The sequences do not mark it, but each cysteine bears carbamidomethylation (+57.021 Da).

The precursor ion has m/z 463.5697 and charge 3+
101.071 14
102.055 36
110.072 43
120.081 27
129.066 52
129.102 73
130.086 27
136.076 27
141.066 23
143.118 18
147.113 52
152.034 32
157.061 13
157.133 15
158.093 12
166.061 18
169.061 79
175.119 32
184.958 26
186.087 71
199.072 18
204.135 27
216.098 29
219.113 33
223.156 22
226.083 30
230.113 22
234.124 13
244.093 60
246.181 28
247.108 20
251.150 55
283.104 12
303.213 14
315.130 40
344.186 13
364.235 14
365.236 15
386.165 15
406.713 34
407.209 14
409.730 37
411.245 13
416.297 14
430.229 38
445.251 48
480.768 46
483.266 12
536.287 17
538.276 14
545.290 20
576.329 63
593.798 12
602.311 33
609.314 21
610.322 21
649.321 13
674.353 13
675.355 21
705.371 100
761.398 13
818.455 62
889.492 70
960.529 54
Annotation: 147.113 [y1]; 303.213 [y2]; 416.297 [y3]; 576.329 [y4]; 705.371 [y5]; 818.455 [y6]; 409.730 [y6^2+]; 889.492 [y7]; 445.251 [y7^2+]; 960.529 [y8]; 480.768 [y8^2+]; 545.290 [y9^2+]; 602.311 [y10^2+]; 186.087 [b2]; 129.102 [y1-18]; 130.086 [y1-17]; 344.186 [y5-18^2+]; 536.287 [y9-18^2+]; 593.798 [y10-17^2+]; 169.061 [b2-17]; 283.104 [b3-17]; 158.093 [a2]; 216.098 [internal NE-28]; 226.083 [internal NE-18]; 244.093 [internal NE]; 315.130 [internal NEA]; 386.165 [internal NEAA]; 101.071 [imm. Q]; 102.055 [imm. E]
Putative peptide: GQNEAALECLRK (high)
Elemental formula: C56H97N19O20S; Theoretical neutral mass: 1387.6878 Da; Mass error: -0.4 ppm; Cleavages seen: 10 of 11; Neutral mass: 1387.687 Da; Stretches of unproven order: G1-Q2

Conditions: Sampled organism(s): Homo sapiens. Conditions of this sample: material: high-grade serous ovarian tumour tissue; clinical group: high-grade serous ovarian cancer. The digesting enzyme was trypsin. Fragmented using HCD.